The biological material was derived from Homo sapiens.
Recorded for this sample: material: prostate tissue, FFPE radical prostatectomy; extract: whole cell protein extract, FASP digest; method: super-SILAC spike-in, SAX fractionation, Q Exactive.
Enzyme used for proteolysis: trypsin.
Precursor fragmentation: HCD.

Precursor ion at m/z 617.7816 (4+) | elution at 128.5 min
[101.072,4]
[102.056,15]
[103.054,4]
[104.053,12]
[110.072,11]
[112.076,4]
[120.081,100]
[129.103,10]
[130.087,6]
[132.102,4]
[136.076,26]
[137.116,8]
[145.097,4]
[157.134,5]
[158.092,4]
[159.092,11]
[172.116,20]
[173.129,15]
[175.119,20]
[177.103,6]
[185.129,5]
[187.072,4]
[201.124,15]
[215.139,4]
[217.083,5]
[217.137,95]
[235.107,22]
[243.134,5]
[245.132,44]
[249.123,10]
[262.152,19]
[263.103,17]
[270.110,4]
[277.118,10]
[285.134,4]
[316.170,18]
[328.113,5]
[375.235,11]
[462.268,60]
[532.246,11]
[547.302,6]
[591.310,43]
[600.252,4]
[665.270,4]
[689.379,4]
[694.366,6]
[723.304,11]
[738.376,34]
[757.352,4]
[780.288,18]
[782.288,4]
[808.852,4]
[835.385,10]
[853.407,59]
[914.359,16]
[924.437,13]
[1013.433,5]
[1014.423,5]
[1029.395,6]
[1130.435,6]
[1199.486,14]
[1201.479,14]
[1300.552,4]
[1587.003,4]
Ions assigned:
175.119 → y1
262.152 → y2
375.235 → y3
462.268 → y4
591.310 → y5
738.376 → y6
853.407 → y7
924.437 → y8
245.132 → b2
316.170 → b3
532.246 → b5
723.304 → b13^2
158.092 → y1-17
835.385 → y7-18
217.137 → a2
157.134 → internal IA-28
173.129 → internal SL-28
185.129 → internal IA
187.072 → internal AD
201.124 → internal SL
217.083 → internal TD
235.107 → internal AY
249.123 → internal FE-28
263.103 → internal DF
277.118 → internal FE
328.113 → internal DPD
102.056 → imm E
104.053 → imm M
110.072 → imm H
120.081 → imm F
136.076 → imm Y
Sequence: MIATDPDDTHAYNVADFESLSR - very strong, 99%
Matched intensity: 77% | Backbone bonds with an ion: 12 of 21 | Protein's organism: Homo sapiens | Order not fixed by the main ion series: M1-I2, T4-D5, P6-N13